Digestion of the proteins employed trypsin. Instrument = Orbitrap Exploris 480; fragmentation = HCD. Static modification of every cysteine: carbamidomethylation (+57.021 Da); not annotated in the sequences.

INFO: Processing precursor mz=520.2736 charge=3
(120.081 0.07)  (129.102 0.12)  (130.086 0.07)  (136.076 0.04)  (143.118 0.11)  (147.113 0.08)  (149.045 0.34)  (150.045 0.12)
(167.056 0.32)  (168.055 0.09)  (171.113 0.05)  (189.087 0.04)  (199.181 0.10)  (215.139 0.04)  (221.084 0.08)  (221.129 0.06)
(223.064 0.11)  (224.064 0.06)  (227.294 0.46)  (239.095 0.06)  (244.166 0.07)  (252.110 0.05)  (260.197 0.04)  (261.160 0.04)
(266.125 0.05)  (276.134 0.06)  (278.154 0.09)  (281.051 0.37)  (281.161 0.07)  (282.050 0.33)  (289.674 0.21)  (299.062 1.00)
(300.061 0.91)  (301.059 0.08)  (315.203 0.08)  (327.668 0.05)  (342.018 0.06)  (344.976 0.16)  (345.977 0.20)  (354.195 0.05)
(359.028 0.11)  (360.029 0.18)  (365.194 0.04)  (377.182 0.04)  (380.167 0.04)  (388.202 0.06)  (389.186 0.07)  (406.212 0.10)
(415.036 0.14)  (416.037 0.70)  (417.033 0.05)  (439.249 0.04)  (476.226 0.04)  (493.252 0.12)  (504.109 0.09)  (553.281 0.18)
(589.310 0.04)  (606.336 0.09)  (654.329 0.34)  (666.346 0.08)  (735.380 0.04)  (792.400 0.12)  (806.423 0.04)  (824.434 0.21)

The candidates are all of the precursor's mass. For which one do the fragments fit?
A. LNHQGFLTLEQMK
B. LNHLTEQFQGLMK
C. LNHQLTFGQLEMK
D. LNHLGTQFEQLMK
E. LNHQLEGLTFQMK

LNHQLEGLTFQMK, candidate E. Matches (b and y ions) = 6 for A, 4 for B, 7 for C, 4 for D and 13 for E.

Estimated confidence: almost certain, 99%
Fragment matches: {"imm(F)": 120.081, "y1-H2O": 129.102, "y1-NH3": 130.086, "y1": 147.113, "y2": 278.154, "y5^2+": 327.668, "b3": 365.194, "internal TFQ": 377.182, "internal NHQ": 380.167, "y3-H2O": 388.202, "y3-NH3": 389.186, "y3": 406.212, "b4-NH3": 476.226, "b4": 493.252, "y4": 553.281, "b5-NH3": 589.310, "b5": 606.336, "y5": 654.329, "y11^2+": 666.346, "b6": 735.380, "b7": 792.400, "y7-H2O": 806.423, "y7": 824.434}